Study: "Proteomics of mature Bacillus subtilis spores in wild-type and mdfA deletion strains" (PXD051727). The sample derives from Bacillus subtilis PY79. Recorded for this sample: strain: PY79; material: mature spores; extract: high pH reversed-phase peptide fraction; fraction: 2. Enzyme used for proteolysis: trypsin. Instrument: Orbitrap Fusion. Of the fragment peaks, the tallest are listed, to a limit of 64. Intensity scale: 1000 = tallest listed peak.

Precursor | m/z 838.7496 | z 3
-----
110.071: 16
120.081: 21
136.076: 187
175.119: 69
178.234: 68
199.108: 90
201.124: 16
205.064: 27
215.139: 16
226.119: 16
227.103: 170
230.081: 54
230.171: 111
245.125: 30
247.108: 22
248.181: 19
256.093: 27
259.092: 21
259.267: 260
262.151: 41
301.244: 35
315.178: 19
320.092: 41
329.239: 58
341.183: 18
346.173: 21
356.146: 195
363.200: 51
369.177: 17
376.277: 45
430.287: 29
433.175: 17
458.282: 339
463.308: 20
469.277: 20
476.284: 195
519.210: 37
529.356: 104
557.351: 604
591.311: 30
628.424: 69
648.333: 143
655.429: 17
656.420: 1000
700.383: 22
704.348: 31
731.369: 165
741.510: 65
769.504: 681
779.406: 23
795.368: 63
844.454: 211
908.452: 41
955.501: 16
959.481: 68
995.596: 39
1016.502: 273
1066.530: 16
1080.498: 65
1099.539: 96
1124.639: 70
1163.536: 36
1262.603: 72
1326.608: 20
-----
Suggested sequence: [+229.1629]-VEVVIPEEYM[+15.9949]GDIM[+15.9949]GDITSR
How sure: confident
Alternatives: none
Calculated mass: 2513.2232 Da; Precursor mass error: +1.5 ppm; Intensity explained: 85%; Cleavages seen: 16 of 19; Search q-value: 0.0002; From protein: Elongation factor G (fusA, P80868); Residues: 606-625; Protein's organism: Bacillus subtilis
Labelled peaks:
656.420: b4
769.504: b5
557.351: b3
458.282: b2
1016.502: y10-CH4SO
844.454: y8-CH4SO
476.284: y4
356.146: int. PEE
136.076: Y immonium
227.103: int. PE
731.369: y7-CH4SO
648.333: y6
230.171: whole tag
529.356: a3
199.108: int. PE-CO
1124.639: b8
628.424: a4
175.119: y1
959.481: y9-CH4SO
741.510: a5
1080.498: y10
795.368: y7
329.239: b1
363.200: y3
908.452: y8
262.151: y2
320.092: int. M[+15.9949]GD
995.596: b7
519.210: int. PEEY
1163.536: y11-CH4SO
301.244: a1
591.311: y5
245.125: y2-NH3
430.287: a2
205.064: int. M[+15.9949]G
346.173: y3-NH3
259.092: int. EE
1326.608: y12-CH4SO
433.175: int. M[+15.9949]GDI
215.139: int. IT